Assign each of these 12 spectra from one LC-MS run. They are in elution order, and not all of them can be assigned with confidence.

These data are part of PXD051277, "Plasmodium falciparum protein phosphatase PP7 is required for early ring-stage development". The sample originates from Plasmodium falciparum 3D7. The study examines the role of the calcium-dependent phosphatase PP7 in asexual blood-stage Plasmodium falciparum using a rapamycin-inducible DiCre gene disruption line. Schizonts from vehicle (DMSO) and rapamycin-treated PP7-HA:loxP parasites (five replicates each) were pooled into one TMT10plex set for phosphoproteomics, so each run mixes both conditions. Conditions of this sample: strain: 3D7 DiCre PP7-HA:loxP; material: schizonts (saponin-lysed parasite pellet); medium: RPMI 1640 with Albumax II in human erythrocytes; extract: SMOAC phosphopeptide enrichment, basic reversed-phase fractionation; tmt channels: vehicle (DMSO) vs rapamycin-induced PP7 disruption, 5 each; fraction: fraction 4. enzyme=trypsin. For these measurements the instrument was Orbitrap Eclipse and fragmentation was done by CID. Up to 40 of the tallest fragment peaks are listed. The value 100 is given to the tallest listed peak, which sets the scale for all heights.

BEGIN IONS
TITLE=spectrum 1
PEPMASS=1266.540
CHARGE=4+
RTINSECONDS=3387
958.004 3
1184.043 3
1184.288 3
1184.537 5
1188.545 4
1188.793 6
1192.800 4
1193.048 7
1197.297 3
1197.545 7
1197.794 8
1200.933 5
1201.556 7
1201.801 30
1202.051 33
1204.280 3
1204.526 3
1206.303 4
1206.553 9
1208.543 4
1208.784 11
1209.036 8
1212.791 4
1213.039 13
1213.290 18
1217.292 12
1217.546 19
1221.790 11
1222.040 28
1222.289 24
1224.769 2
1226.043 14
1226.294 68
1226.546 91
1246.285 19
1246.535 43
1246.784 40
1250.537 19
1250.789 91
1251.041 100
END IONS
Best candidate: [TMT6plex]-DS[Phospho]TENNM[Oxidation]NTDEHNYYNNGNISS[Phospho]NDLENNIQTNNRNNNK[TMT6plex] (speculative, 10%) or [TMT6plex]-DS[Phospho]TENNM[Oxidation]NTDEHNYYNNGNIS[Phospho]SNDLENNIQTNNRNNNK[TMT6plex] (speculative, 10%)
These differ only in where the modification sits.
Fragment annotation (best match): 1251.04 = precursor-CH4SO++++ M+2; 1250.79 = precursor-CH4SO++++ M+1; 1250.54 = precursor-CH4SO++++; 958.00 = y14++

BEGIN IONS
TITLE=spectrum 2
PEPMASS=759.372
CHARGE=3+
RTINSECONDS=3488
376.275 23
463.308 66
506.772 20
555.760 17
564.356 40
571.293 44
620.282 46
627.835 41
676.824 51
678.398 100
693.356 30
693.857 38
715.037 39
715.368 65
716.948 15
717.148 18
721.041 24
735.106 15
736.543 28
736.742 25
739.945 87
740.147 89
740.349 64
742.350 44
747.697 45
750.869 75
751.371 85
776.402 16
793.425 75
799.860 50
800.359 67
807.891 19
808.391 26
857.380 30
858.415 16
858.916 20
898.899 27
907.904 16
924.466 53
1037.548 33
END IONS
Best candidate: [TMT6plex]-RLSNS[Phospho]NEELMDNTSK[TMT6plex] (fair, 75%) or [TMT6plex]-RLS[Phospho]NSNEELMDNTSK[TMT6plex] (speculative, 25%)
These differ only in where the modification sits.
Fragment annotation (best match): 678.40 = y4+; 751.37 = b11-H3PO4++ M+1; 793.43 = y5+; 750.87 = b11-H3PO4++; 800.36 = b11++ M+1; 463.31 = y2+; 924.47 = y6+; 676.82 = b9++; 799.86 = b11++; 620.28 = b8++; 571.29 = b8-H3PO4++; 742.35 = b10++; 627.84 = b9-H3PO4++; 564.36 = y3+; 693.86 = b10-H3PO4++ M+1; 1037.55 = y7+; 693.36 = b10-H3PO4++; 808.39 = b12-H3PO4++ M+1; 376.28 = y1+; 506.77 = b7-H3PO4++; 858.92 = b13-H3PO4++ M+1; 807.89 = b12-H3PO4++; 555.76 = b7++; 776.40 = y5-NH3+; 858.42 = b13-H3PO4++

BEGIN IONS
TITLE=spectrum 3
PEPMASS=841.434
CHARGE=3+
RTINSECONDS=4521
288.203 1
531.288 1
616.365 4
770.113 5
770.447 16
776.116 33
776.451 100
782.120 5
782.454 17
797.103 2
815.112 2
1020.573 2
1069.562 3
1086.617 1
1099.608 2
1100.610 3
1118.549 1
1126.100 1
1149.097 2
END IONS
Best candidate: [TMT6plex]-PGS[Phospho]TK[TMT6plex]S[Phospho]DTK[TMT6plex]LENEIR (speculative, 35%) or [TMT6plex]-PGST[Phospho]K[TMT6plex]S[Phospho]DTK[TMT6plex]LENEIR (speculative, 10%) or [TMT6plex]-PGS[Phospho]T[Phospho]K[TMT6plex]SDTK[TMT6plex]LENEIR (speculative, 10%)
These differ only in where the modification sits.
Fragment annotation (best match): 616.37 = y8++; 288.20 = y2+; 531.29 = y4+

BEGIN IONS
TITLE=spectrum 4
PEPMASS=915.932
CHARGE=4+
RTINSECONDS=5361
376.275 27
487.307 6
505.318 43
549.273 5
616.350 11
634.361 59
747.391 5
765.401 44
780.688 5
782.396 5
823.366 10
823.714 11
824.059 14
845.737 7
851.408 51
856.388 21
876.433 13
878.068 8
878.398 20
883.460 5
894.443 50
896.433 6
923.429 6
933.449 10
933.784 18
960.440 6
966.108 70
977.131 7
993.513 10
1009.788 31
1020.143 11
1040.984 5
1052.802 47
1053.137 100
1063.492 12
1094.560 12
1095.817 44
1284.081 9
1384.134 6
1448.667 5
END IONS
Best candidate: [TMT6plex]-NK[TMT6plex]NS[Phospho]DK[TMT6plex]S[Phospho]ETNDEEEVTVEMEEK[TMT6plex] (tentative, 55%) or [TMT6plex]-NK[TMT6plex]NS[Phospho]DK[TMT6plex]SET[Phospho]NDEEEVTVEMEEK[TMT6plex] (speculative, 20%) or [TMT6plex]-NK[TMT6plex]NSDK[TMT6plex]S[Phospho]ET[Phospho]NDEEEVTVEMEEK[TMT6plex] (speculative, 10%)
These differ only in where the modification sits.
Fragment annotation (best match): 1053.14 = b20+++ M+1; 966.11 = b18+++; 634.36 = y3+; 894.44 = y5+; 1052.80 = b20+++; 1095.82 = b21+++; 765.40 = y4+; 505.32 = y2+; 1009.79 = b19+++; 376.28 = y1+; 856.39 = b15+++; 876.43 = y5-H2O+; 1094.56 = y7+; 616.35 = y3-H2O+; 823.37 = b14+++; 993.51 = y6+; 1284.08 = b15++; 1384.13 = b17++; 487.31 = y2-H2O+; 549.27 = b5++; 1040.98 = b11++; 747.39 = y4-H2O+; 1448.67 = b18++

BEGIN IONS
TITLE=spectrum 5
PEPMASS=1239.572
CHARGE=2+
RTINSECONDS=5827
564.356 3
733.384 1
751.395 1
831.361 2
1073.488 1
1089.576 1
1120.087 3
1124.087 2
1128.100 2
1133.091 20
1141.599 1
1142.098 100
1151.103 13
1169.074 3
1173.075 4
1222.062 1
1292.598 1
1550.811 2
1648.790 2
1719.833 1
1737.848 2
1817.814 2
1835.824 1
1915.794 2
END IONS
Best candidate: [TMT6plex]-RYS[Phospho]DIEFAS[Phospho]LNNDSTK[TMT6plex] (fair, 80%) or [TMT6plex]-RYS[Phospho]DIEFASLNNDS[Phospho]TK[TMT6plex] (speculative, 10%)
These differ only in where the modification sits.
Fragment annotation (best match): 564.36 = y3+; 831.36 = b4+; 1073.49 = b6+; 733.38 = b4-H3PO4+; 1089.58 = y8-H3PO4+

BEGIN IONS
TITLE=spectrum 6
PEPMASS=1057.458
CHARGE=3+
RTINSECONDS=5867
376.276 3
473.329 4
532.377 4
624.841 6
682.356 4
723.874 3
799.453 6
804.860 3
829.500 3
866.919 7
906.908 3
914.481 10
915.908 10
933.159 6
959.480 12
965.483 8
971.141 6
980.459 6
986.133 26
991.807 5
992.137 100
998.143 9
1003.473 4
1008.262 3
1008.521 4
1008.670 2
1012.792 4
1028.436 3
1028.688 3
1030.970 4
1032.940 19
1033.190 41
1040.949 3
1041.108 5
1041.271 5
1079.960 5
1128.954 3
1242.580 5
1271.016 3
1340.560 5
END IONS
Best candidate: [TMT6plex]-NILNDDGS[Phospho]SDGNDT[Phospho]DVHSMFDRK[TMT6plex] (tentative, 60%) or [TMT6plex]-NILNDDGSS[Phospho]DGNDT[Phospho]DVHSMFDRK[TMT6plex] (speculative, 30%)
These differ only in where the modification sits.
Fragment annotation (best match): 914.48 = b6+; 915.91 = y13++; 866.92 = y13-H3PO4++; 624.84 = y8++; 799.45 = b5+; 1242.58 = b10-H3PO4+; 1340.56 = b10+; 1079.96 = y17-H3PO4++; 532.38 = y2+; 682.36 = y9++; 1271.02 = b21-H3PO4++; 376.28 = y1+; 1128.95 = y17++; 723.87 = y10-H3PO4++; 906.91 = y13-H2O++

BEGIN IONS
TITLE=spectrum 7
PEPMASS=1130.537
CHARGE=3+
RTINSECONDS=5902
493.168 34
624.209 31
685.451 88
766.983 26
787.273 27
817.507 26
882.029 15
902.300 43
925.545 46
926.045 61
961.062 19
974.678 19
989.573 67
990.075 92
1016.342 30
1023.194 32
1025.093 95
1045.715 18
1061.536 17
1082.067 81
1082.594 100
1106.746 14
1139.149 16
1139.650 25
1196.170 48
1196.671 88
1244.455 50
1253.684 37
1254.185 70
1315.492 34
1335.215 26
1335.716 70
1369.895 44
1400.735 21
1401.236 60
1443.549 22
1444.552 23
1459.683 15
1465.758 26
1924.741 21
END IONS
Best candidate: [Acetyl]-S[Phospho]DHEMYDNIDAGASQTYPVQAGAIK[TMT6plex]K[TMT6plex] (good, 95%)
Modifications: acetylation on the N-terminus, phosphorylation on S1, a TMT 6/10/11-plex tag on K25 and a TMT 6/10/11-plex tag on K26
Elemental formula: C138[13C]8H228N35[15N]2O51PS
Share of listed intensity explained: 31%
Bonds covered: 5 of 25
Fragment annotation: 685.45 = y9++; 1244.46 = b10-H3PO4+; 1369.90 = y9+; 902.30 = b7-H3PO4+; 493.17 = b4-H3PO4+; 1315.49 = b11-H3PO4+; 624.21 = b5-H3PO4+; 1016.34 = b8-H3PO4+; 787.27 = b6-H3PO4+; 766.98 = y10++; 817.51 = y11++; 1444.55 = b13-H3PO4+ M+1; 1443.55 = b13-H3PO4+; 974.68 = y5+; 1045.72 = y6+

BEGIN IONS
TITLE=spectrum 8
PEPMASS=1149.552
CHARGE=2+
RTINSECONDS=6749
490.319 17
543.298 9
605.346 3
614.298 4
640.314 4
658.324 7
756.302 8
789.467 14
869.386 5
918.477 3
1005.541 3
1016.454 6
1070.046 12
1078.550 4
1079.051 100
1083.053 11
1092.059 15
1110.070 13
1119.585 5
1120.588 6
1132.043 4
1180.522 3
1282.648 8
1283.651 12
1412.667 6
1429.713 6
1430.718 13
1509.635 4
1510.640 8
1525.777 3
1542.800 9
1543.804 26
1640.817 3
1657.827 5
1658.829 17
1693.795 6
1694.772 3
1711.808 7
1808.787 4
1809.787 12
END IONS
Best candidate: [TMT6plex]-ETT[Phospho]DLFYNTDLADNK[TMT6plex] (tentative, 60%) or [TMT6plex]-ET[Phospho]TDLFYNTDLADNK[TMT6plex] (tentative, 40%)
These differ only in where the modification sits.
Fragment annotation (best match): 490.32 = y2+; 789.47 = y5+; 1283.65 = y9+ M+1; 1542.80 = y11+; 543.30 = b3-H3PO4+; 1282.65 = y9+; 756.30 = b4+; 658.32 = b4-H3PO4+; 1429.71 = y10+; 1120.59 = y8+ M+1; 1016.45 = b6+; 869.39 = b5+; 1119.59 = y8+; 1657.83 = y12+; 1509.64 = b10+; 1808.79 = b13+; 1525.78 = y11-NH3+; 1005.54 = y7+; 605.35 = y3+; 918.48 = b6-H3PO4+

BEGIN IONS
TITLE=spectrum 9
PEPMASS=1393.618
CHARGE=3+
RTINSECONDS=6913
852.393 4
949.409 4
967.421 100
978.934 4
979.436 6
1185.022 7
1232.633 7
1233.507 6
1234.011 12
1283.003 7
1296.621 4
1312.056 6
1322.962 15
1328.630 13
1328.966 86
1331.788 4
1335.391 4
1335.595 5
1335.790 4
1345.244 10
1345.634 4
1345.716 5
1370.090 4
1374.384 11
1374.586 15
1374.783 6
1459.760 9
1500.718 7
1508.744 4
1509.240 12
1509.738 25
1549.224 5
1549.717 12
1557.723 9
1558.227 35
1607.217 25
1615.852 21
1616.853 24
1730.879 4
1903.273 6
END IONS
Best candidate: [TMT6plex]-ESNYEDPHLNAC[Carbamidomethyl]LS[Phospho]DS[Phospho]NIDGVNINQNEEELK[TMT6plex] (good, 90%)
Modifications: a TMT 6/10/11-plex tag on the N-terminus, carbamidomethylation on C12, phosphorylation on S14, phosphorylation on S16 and a TMT 6/10/11-plex tag on K31
Elemental formula: C162[13C]8H268N44[15N]2O70P2S
Share of listed intensity explained: 39%
Bonds covered: 7 of 30
Fragment annotation: 967.42 = b6+; 1616.85 = y12+ M+1; 1615.85 = y12+; 1234.01 = b19-H3PO4++ M+1; 1459.76 = y10+; 1557.72 = y25-H3PO4++; 1232.63 = y8+; 1233.51 = b19-H3PO4++; 979.44 = b15-H3PO4++ M+1; 1345.72 = y9+; 949.41 = b6-H2O+; 1730.88 = y13+; 978.93 = b15-H3PO4++; 852.39 = b5+

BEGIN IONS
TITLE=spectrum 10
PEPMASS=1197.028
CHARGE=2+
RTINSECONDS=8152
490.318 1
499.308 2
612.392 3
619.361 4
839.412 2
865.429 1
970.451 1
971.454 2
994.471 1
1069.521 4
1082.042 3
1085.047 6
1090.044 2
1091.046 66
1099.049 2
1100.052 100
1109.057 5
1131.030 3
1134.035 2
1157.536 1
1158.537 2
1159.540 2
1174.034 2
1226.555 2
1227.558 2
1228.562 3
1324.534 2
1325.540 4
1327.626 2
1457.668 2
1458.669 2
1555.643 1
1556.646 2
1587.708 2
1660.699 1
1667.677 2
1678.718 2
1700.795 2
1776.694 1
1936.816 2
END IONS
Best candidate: [TMT6plex]-ISS[Phospho]IEMVS[Phospho]YEMDENK[TMT6plex] (tentative, 50%) or [TMT6plex]-IS[Phospho]SIEMVS[Phospho]YEMDENK[TMT6plex] (tentative, 40%)
These differ only in where the modification sits.
Fragment annotation (best match): 1069.52 = b7+; 619.36 = y3+; 1325.54 = y8+ M+1; 612.39 = b4-H3PO4+; 1228.56 = y8-H3PO4+ M+2; 1227.56 = y8-H3PO4+ M+1; 1324.53 = y8+; 839.41 = b5+; 499.31 = b3-H3PO4+; 1226.56 = y8-H3PO4+; 1159.54 = y7+ M+2; 971.45 = b6+ M+1; 1158.54 = y7+ M+1; 970.45 = b6+; 865.43 = y5+; 994.47 = y6+; 1157.54 = y7+; 490.32 = y2+

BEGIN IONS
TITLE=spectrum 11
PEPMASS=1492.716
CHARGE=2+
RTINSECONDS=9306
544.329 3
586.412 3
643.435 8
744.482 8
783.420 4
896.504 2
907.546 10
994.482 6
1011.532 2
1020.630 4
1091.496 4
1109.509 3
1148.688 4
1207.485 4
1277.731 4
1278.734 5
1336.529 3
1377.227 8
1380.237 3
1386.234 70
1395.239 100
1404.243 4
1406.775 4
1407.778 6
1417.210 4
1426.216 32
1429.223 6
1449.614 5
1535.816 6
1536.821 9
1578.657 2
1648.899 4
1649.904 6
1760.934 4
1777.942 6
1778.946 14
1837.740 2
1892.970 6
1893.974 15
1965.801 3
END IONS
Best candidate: [TMT6plex]-ISNS[Phospho]S[Phospho]TIDEIEEEQLYTGPLK[TMT6plex] (tentative, 60%) or [TMT6plex]-ISNS[Phospho]ST[Phospho]IDEIEEEQLYTGPLK[TMT6plex] (speculative, 15%) or [TMT6plex]-ISNSS[Phospho]T[Phospho]IDEIEEEQLYTGPLK[TMT6plex] (speculative, 15%)
These differ only in where the modification sits.
Fragment annotation (best match): 907.55 = y6+; 1536.82 = y11+ M+1; 643.44 = y4+; 744.48 = y5+; 1892.97 = y14+; 1777.94 = y13+; 994.48 = b7-H3PO4+; 1535.82 = y11+; 1649.90 = y12+ M+1; 1407.78 = y10+ M+1; 1449.61 = b10+; 1278.73 = y9+ M+1; 1148.69 = y8+; 1406.78 = y10+; 1277.73 = y9+; 1020.63 = y7+; 1207.49 = b8+; 1648.90 = y12+; 586.41 = y3+; 1336.53 = b9+; 544.33 = b3+; 1109.51 = b8-H3PO4+; 1578.66 = b11+

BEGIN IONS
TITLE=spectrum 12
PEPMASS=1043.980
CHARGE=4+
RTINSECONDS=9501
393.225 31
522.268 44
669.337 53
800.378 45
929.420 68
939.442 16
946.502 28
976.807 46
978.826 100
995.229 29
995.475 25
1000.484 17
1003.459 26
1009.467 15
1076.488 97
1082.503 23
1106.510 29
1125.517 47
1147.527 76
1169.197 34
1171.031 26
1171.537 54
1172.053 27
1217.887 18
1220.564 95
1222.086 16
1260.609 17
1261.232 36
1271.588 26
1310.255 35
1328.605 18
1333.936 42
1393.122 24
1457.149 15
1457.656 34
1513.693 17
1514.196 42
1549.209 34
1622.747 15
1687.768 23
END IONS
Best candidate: [TMT6plex]-QVEVS[Phospho]DNEEAADK[TMT6plex]EEEVTDEQLAFEMFEFAR (good, 90%)
Modifications: a TMT 6/10/11-plex tag on the N-terminus, phosphorylation on S5 and a TMT 6/10/11-plex tag on K13
Elemental formula: C171[13C]8H273N40[15N]2O68PS
Share of listed intensity explained: 57%
Bonds covered: 13 of 30
Fragment annotation: 1076.49 = y8+; 1220.56 = b17++; 1147.53 = y9+; 929.42 = y7+; 1171.54 = b16++ M+1; 669.34 = y5+; 800.38 = y6+; 522.27 = y4+; 1514.20 = b22++ M+1; 1549.21 = b23++; 1457.66 = b21++ M+1; 393.23 = y3+; 1106.51 = b15++; 1171.03 = b16++; 1393.12 = b20++; 1328.61 = b19++; 1513.69 = b22++; 1260.61 = y10+; 1622.75 = b24++; 1457.15 = b21++